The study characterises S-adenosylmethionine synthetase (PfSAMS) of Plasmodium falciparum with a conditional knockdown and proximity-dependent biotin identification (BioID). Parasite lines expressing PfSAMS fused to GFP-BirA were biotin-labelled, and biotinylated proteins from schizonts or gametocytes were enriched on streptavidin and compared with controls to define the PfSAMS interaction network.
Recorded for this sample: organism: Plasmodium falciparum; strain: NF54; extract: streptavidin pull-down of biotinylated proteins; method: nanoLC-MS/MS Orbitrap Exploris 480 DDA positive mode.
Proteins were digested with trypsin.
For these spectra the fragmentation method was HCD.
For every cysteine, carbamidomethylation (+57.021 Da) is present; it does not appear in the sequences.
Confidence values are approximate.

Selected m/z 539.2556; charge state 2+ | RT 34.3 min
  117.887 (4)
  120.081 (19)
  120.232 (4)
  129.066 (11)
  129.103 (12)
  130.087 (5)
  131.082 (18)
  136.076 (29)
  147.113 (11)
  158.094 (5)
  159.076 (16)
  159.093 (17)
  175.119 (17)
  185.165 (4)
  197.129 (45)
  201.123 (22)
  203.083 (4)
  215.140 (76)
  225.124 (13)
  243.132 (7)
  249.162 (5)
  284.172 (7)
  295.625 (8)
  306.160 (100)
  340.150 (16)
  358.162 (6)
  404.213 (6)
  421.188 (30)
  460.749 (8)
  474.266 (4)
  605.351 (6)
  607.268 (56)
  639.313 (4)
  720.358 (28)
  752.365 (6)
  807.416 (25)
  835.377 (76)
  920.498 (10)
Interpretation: EIDLWDMR
Confidence: very high, 99%
Formula: C47H72N12O15S
Monoisotopic mass: 1076.4961 Da
Cleavages seen: 6 of 7
Observed mass: 1076.497 Da
Ion assignments:
  117.887 (4) "n/a"
  120.081 (19) "n/a"
  120.232 (4) "n/a"
  129.066 (11) "n/a"
  129.103 (12) "n/a"
  130.087 (5) "n/a"
  131.082 (18) "n/a"
  136.076 (29) "n/a"
  147.113 (11) "n/a"
  158.094 (5) "y1-NH3"
  159.076 (16) "n/a"
  159.093 (17) "imm(W)"
  175.119 (17) "y1"
  185.165 (4) "n/a"
  197.129 (45) "n/a"
  201.123 (22) "n/a"
  203.083 (4) "n/a"
  215.140 (76) "a2"
  225.124 (13) "b2-H2O"
  243.132 (7) "b2"
  249.162 (5) "n/a"
  284.172 (7) "n/a"
  295.625 (8) "y4-NH3(2+)"
  306.160 (100) "y2"
  340.150 (16) "b3-H2O"
  358.162 (6) "b3"
  404.213 (6) "n/a"
  421.188 (30) "y3"
  460.749 (8) "n/a"
  474.266 (4) "n/a"
  605.351 (6) "n/a"
  607.268 (56) "y4"
  639.313 (4) "b5-H2O"
  720.358 (28) "y5"
  752.365 (6) "n/a"
  807.416 (25) "n/a"
  835.377 (76) "y6"
  920.498 (10) "n/a"